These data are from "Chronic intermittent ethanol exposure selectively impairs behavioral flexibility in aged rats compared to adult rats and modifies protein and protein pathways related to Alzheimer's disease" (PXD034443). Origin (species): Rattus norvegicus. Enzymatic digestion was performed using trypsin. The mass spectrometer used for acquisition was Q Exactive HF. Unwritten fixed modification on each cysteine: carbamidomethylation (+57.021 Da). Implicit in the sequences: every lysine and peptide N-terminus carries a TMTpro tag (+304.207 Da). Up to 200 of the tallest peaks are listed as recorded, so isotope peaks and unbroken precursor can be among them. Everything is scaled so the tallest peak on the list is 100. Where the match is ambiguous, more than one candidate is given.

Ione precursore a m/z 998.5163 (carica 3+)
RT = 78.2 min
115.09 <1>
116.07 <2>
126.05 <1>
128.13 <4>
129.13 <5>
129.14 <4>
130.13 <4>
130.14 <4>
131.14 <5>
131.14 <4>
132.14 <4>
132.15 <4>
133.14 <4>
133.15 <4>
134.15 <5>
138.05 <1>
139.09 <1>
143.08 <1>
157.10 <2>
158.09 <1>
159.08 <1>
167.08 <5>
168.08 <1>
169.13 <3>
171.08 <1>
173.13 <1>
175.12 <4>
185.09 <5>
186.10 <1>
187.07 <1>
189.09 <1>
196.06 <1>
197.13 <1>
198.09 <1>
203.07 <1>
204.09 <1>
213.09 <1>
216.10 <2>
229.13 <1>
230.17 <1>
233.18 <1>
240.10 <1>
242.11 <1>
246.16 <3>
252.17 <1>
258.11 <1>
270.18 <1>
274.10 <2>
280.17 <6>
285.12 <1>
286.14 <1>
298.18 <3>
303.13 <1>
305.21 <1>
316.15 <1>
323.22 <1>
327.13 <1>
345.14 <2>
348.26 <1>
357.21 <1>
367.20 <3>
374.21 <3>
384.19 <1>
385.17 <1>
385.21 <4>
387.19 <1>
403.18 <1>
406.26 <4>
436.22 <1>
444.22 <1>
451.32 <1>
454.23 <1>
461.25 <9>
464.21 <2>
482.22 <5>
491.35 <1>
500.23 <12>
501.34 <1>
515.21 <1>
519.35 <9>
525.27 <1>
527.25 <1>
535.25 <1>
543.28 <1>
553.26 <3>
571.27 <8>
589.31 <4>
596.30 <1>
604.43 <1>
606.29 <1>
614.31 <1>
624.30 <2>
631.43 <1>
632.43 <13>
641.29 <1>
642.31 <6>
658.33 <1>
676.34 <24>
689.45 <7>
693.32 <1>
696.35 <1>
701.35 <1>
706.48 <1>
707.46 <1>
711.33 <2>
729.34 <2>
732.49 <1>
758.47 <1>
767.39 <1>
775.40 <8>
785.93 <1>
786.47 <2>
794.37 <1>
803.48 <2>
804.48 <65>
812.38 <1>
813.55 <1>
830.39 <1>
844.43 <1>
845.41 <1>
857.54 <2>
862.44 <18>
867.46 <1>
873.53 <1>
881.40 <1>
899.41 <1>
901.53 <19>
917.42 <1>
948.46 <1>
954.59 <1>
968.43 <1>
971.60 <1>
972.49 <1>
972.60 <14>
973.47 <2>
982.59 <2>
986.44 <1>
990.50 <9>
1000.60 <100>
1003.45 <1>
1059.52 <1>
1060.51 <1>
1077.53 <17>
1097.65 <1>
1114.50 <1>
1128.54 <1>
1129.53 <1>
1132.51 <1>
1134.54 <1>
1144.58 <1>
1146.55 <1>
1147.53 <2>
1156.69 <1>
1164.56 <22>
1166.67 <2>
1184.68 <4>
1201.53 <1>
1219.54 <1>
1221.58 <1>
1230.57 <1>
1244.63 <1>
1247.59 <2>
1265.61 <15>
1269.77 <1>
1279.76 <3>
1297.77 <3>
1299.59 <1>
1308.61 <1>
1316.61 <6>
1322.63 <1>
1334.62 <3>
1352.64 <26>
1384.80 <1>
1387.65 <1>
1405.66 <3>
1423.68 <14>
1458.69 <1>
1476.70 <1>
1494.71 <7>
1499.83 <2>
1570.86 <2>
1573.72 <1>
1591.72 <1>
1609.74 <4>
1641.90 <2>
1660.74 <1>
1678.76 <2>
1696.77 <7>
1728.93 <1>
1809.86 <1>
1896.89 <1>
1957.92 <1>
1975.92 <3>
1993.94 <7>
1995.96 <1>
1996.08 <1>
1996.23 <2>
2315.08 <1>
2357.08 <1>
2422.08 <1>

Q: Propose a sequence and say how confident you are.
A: {"TLLGDPVPSLSDAASTSSQSVSQSQAR": "99%"}

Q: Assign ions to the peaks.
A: y1 175.12; y2 246.16; y3 374.21; y4 461.25; y5 589.31; y6 676.34; y7 775.40; y8 862.44; y9 990.50; y10 1077.53; y11 1164.56; y12 1265.61; y13 1352.64; y14 1423.68; y15 1494.71; y16 1609.74; y17 1696.77; y18 1809.86; y19 1896.89; y20 1993.94; b1 406.26; b2 519.35; b3 632.43; b4 689.45; b5 804.48; b6 901.53; b7 1000.60; b8 1097.65; b9 1184.68; b10 1297.77; b11 1384.80; b12 1499.83; b13 1570.86; b14 1641.90; b15 1728.93; y1-NH3 158.09; y2-NH3 229.13; y4-NH3 444.22; y6-H2O 658.33; y8-H2O 844.43; y8-NH3 845.41; y9-H2O 972.49; y9-NH3 973.47; y10-H2O 1059.52; y10-NH3 1060.51; y11-H2O 1146.55; y11-NH3 1147.53; y12-H2O 1247.59; y12-H2O++ 624.30; y13-H2O 1334.62; y14-H2O 1405.66; y15-H2O 1476.70; y16-H2O 1591.72; y17-H2O 1678.76; y20-H2O 1975.92; b2-H2O 501.34; b5-H2O 786.47; b7-H2O 982.59; b9-H2O 1166.67; b10-H2O 1279.76; a2 491.35; a3 604.43; a6 873.53; a7 972.60; a9 1156.69; a10 1269.77; AA-CO internal 115.09; AA internal 143.08; PS-CO internal 157.10; AS internal 159.08; PS-H2O internal 167.08; PV-CO internal 169.13; ST-H2O internal 171.08; PS internal 185.09; DA internal 187.07; ST internal 189.09; PV internal 197.13; SQ-H2O internal 198.09; SD internal 203.07; DP internal 213.09; SQ internal 216.10; DAA internal 258.11; SDA internal 274.10; PSL-H2O internal 280.17; SSQ-H2O internal 285.12; LGD internal 286.14; PSL internal 298.18; SSQ internal 303.13; LSD internal 316.15; SDAA internal 345.14; PSLS internal 385.21; LSDA internal 387.19; SLSD internal 403.18; PSLSD internal 500.23; PSLSDA internal 571.27; intact tag 305.21; reporter ion 128.13; reporter ion 129.13; reporter ion 129.14; reporter ion 130.13; reporter ion 130.14; reporter ion 131.14; reporter ion 131.14; reporter ion 132.14; reporter ion 132.15; reporter ion 133.14; reporter ion 133.15; reporter ion 134.15; PS-H2O internal iso1 168.08; PS internal iso1 186.10

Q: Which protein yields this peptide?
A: ArfGAP with FG repeats 2 (Agfg2, A0A8I6GAX8), residues 179 to 205.

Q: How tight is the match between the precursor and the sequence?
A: The expected m/z is 998.5164, making the error -0.1 ppm.